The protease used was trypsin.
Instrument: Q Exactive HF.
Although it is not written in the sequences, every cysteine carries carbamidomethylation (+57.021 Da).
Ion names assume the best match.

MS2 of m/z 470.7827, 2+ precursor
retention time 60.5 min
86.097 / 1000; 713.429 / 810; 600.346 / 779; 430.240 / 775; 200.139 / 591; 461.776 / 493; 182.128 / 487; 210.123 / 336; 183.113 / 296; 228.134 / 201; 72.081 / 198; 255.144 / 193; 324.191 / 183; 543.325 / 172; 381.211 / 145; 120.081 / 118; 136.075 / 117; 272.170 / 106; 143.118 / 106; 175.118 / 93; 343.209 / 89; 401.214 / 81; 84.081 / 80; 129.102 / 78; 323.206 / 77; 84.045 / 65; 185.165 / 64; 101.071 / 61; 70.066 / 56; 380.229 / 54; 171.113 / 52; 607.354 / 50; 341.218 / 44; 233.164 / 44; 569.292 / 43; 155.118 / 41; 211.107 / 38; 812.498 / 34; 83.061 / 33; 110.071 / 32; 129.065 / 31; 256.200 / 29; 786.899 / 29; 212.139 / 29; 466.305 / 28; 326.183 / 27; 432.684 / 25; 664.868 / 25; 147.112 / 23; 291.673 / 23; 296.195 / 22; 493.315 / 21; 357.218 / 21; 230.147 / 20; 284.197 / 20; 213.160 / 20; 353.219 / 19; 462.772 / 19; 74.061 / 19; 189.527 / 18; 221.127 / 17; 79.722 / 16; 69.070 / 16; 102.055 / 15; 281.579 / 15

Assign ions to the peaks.
175.118 is y(1) +R, 272.170 is y(2) +P, 343.209 is y(3) +A, 430.240 is y(4) +S, 543.325 is y(5) +I, 600.346 is y(6) +G, 713.429 is y(7) +L, 357.218 is y(7)++, 812.498 is y(8) +V, 228.134 is b(2) +QV, 341.218 is b(3) +L, 255.144 is y(2)-NH3, 326.183 is y(3)-NH3, 291.673 is y(6)-H2O++, 210.123 is b(2)-H2O, 211.107 is b(2)-NH3, 323.206 is b(3)-H2O, 324.191 is b(3)-NH3, 380.229 is b(4)-H2O, 381.211 is b(4)-NH3, 493.315 is b(5)-H2O, 101.071 is a(1), 200.139 is a(2), 461.776 is precursor-H2O++, 143.118 is int LG-CO, 171.113 is int LG, 185.165 is int VL-CO, 213.160 is int VL, 284.197 is int LGI, 70.066 is immonium P, 72.081 is immonium V, 84.045 is immonium Q-NH3, 86.097 is immonium L/I

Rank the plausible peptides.
QVLGISAPR, confident, 99%

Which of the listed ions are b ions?
b2 and b3.

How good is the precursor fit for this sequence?
Using the theoretical m/z of 470.7824, one obtains an error of +0.7 ppm.

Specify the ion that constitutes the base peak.
m/z 86.097 is immonium L/I: the immonium ion of leucine or isoleucine.